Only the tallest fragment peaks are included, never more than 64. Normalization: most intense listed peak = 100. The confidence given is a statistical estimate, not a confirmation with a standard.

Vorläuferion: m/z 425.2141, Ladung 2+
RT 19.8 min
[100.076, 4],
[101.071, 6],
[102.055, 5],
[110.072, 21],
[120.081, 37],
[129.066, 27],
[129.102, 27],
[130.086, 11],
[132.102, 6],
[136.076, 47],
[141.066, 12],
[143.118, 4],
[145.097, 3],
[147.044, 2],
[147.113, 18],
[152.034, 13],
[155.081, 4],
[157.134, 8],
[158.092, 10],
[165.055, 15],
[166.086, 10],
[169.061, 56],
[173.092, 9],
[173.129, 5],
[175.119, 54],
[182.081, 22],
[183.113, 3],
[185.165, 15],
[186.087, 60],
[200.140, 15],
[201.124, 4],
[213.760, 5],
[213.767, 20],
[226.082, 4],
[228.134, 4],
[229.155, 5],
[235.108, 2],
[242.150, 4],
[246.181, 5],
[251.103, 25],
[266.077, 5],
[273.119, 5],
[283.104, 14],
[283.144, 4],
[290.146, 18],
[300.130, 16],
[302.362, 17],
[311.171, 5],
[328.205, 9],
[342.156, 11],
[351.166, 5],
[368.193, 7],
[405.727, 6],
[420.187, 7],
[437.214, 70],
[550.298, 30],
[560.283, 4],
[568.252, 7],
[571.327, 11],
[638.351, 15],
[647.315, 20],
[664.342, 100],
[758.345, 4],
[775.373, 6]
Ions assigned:
  175.119 y1 +R
  290.146 y2 +D
  437.214 y3 +F
  550.298 y4 +I
  664.342 y5 +N
  186.087 b2 +GQ
  300.130 b3 +N
  560.283 b5 +IF
  273.119 y2-NH3
  420.187 y3-NH3
  647.315 y5-NH3
  775.373 y6-NH3
  169.061 b2-NH3
  283.104 b3-NH3
  158.092 a2
  200.140 int(NI-CO)
  228.134 int(NI)
  101.071 imm(Q)
  120.081 imm(F)
Call: GQNIFDR
Reliability: 0.99
Modifications: none
Formula: C36H56N12O12
Precursor error: -0.5 ppm
Intensity explained: 53%
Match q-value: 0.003
Neutral mass: 848.414 Da
Peptide ends: one end was not made by the enzyme

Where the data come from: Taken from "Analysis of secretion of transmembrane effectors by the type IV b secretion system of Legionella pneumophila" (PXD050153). The sample was obtained from Legionella pneumophila. Proteins were cut into peptides with trypsin. The peptide ions were fragmented by HCD; the mass spectrometer was Q Exactive.